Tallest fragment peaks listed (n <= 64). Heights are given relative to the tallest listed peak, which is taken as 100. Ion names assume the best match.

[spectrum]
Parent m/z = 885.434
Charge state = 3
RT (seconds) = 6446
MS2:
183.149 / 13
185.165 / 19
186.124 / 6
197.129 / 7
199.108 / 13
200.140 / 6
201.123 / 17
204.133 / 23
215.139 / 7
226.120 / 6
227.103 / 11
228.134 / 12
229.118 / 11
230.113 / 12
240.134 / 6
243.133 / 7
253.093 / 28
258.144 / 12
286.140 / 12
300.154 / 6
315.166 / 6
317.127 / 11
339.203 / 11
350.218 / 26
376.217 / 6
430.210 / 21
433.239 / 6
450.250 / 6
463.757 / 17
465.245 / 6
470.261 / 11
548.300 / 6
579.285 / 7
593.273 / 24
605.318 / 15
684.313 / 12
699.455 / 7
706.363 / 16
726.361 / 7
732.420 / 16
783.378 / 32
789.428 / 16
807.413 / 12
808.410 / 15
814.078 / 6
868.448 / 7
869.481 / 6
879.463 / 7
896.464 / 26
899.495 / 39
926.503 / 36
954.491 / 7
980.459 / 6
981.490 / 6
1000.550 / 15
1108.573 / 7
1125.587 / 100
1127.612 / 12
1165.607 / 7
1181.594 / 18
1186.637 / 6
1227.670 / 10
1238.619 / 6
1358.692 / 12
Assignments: 899.495 -> y8+, 450.250 -> y8++, 1125.587 -> y10+, 317.127 -> b2+, 430.210 -> b3+, 593.273 -> b4+, 706.363 -> b5+, 807.413 -> b6+, 1108.573 -> y10-NH3+
Peptide: [Carbamidomethyl]-VC[Carbamidomethyl]LYLTSC[Carbamidomethyl]VNYVPEPENSALLR
ID confidence: 0.40
Not ruled out: anything else (confidence 0.60)
Measured neutral mass: 2653.280 Da

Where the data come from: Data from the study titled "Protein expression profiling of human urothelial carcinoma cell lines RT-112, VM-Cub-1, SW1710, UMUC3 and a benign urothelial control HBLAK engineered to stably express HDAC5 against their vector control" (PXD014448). The specimen is from Homo sapiens. Conditions of this sample: strain: UM-UC-3; material: cultured cells; genotype: HDAC5 overexpression (lentiviral); health: urothelial carcinoma; medium: DMEM GlutaMAX with 10% fetal calf serum. The peptides come from proteins digested with trypsin. Fragmentation was carried out by HCD, with Q Exactive as the instrument.